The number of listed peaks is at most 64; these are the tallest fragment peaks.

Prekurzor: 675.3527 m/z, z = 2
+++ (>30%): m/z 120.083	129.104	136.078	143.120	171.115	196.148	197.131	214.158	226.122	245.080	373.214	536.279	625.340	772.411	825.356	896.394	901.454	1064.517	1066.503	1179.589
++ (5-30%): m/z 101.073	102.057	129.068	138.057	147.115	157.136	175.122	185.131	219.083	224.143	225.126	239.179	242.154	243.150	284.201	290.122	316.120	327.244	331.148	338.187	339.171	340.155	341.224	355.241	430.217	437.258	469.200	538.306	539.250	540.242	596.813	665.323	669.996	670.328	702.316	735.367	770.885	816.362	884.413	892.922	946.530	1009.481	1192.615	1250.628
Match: VALGLAC(cam)EYPEK
Assignment confidence: 0.99
Matched intensity: 42%
Cleavages seen: 10 of 11
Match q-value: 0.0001
Source protein: Putative 2-succinyl-6-hydroxy-2,4-cyclohexadiene-1-carboxylate synthase (menH, A0A291BZY6)
Residues: 99-110
Organism: Brochothrix thermosphacta
Measured neutral mass: 1348.691 Da
Assigned peaks: 102.057 is immonium E | 129.104 is y1-H2O | 136.078 is immonium Y | 143.120 is a2 | 147.115 is y1 | 171.115 is b2 | 284.201 is b3 | 341.224 is b4 | 355.241 is int. ALGL | 373.214 is y3 | 536.279 is y4 | 665.323 is y5 | 825.356 is y6 | 896.394 is y7 | 1009.481 is y8 | 1066.503 is y9 | 1179.589 is y10 | 1250.628 is y11
Apparently also in the isolation window: QIDEAYNKYEFSTVYR/3 at m/z 676.00, with 175.122 is y1 | 242.154 is b2 | 338.187 is y2 | 437.258 is y3 | 538.306 is y4 | 625.340 is y5 | 772.411 is y6 | 901.454 is y7 | 1064.517 is y8 | 1192.615 is y9

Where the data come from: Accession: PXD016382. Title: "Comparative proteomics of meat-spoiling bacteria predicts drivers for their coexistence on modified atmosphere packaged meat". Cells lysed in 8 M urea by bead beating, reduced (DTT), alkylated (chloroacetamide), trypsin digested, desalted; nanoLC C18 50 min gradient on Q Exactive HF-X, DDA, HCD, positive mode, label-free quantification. Sample conditions: material: bacterial cells; medium: meat simulation medium; time: exponential growth phase. Peptides were generated by digestion with trypsin. Acquisition details: instrument Q Exactive HF-X, fragmentation HCD.